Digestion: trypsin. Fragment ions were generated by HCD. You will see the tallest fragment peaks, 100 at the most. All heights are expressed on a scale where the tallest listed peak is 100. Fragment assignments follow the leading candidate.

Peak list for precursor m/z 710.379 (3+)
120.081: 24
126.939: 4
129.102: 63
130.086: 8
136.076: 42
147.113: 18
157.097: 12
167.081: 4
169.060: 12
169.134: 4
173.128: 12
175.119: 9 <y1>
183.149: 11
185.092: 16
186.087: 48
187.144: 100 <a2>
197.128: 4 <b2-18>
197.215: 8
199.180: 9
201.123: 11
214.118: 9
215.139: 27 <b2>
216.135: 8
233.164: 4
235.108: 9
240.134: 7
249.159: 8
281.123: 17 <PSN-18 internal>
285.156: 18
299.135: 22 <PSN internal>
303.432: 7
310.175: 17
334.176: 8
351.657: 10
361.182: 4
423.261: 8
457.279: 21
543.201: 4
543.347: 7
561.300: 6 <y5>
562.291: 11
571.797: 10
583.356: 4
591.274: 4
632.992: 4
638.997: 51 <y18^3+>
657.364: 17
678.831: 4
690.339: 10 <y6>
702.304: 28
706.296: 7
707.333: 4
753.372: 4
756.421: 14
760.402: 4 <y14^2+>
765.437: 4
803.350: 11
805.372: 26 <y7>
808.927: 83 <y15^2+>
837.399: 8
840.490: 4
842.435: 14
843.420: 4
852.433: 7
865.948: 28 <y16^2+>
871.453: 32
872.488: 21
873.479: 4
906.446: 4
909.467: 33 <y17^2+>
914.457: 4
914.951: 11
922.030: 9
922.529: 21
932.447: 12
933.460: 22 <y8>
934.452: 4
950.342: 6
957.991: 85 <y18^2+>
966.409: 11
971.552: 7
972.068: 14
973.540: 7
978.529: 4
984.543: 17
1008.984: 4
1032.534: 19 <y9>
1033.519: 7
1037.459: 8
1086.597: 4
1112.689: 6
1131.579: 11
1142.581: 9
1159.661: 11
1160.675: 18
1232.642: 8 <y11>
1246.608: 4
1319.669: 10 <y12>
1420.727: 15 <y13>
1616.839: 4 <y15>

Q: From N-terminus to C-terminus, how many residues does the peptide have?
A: 20 amino acid residues.

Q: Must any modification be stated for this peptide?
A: Negative.

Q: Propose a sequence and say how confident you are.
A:
1. TLPSNPVTSTVVKDEESGIR (prob. 90%)